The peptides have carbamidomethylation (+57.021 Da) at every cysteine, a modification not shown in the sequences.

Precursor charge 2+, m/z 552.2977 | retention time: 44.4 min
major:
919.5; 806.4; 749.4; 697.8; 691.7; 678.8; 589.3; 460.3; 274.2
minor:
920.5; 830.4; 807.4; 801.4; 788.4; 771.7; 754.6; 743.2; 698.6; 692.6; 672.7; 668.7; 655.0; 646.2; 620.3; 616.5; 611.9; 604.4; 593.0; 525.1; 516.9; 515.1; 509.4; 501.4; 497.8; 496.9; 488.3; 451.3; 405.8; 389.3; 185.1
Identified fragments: 274.2 is y2 +VR | 389.3 is y3 +D | 488.3 is y4 +V | 589.3 is y5 +T | 749.4 is y6 +C | 806.4 is y7 +G | 919.5 is y8 +I | 460.3 is y8(2+) | 516.9 is y9(2+) +L | 185.1 is b2 +AL | 616.5 is b6 | 830.4 is b8 +VD | 788.4 is y7-H2O | 451.3 is y8-H2O(2+) | 807.4 is y7 M+1 | 920.5 is y8 M+1
Peptide: ALIGCTVDVR
Match probability: 99%
Modifications: only the fixed ones; Formula: C46H82N14O15S; Bond coverage: 8 of 9; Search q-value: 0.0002; Protein match: DnaJ homolog subfamily B member 13 (DNAJB13, E1C599); Location: 241-250; Organism: Gallus gallus; Stretches of unproven order: V9-R10

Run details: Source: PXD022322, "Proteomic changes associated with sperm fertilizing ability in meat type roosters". The analysed material came from Gallus gallus. Proteins were digested with trypsin. Instrument: LTQ Orbitrap Velos. Fragment masses are of low resolution, good to about 0.5 m/z.